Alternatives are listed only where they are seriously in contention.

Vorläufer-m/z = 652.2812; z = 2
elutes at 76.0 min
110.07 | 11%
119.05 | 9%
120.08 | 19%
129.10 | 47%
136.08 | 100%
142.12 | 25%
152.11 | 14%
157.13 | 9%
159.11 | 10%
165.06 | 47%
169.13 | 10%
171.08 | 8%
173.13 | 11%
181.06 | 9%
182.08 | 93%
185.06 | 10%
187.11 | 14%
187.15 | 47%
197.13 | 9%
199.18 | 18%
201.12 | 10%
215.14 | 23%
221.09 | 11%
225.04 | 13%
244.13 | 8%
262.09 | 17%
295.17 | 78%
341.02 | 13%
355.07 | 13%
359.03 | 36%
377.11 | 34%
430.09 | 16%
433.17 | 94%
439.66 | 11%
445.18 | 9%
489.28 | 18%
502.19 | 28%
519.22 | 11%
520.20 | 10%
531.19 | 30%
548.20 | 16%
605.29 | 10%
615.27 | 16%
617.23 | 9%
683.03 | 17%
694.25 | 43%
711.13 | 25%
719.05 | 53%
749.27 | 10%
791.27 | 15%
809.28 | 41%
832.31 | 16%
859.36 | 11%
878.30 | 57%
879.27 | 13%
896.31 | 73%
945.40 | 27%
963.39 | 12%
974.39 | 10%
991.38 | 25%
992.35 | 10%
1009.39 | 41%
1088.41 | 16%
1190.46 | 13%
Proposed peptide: NM[+15.9949]DPGYDSIIY (0.99)
Chemical formula: C57H82N12O21S
Theoretical neutral mass: 1302.5438 Da
Matched intensity: 52%
Bond coverage: 8 of 10
Organism: Homo sapiens
Neutral mass: 1302.548 Da
Residues the ladder does not order: N1-M2, P4-G5
Ion assignments: 136.08 Y immonium; 173.13 SI-CO internal; 182.08 y1; 201.12 SI internal; 262.09 b2; 295.17 y2; 377.11 b3; 433.17 DPGY internal; 520.20 PGYDS internal; 531.19 b5; 694.25 b6; 791.27 b7-H2O; 809.28 b7; 832.31 b8-CH4SO; 878.30 b8-H2O; 879.27 b8-NH3; 896.31 b8; 945.40 b9-CH4SO; 991.38 b9-H2O; 1009.39 b9

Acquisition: Taxon: Homo sapiens. Sample details: extract: MHC class I immunoprecipitated peptides. No digest: the peptides were measured without adding a protease. What were the spectra measured on? orbitrap.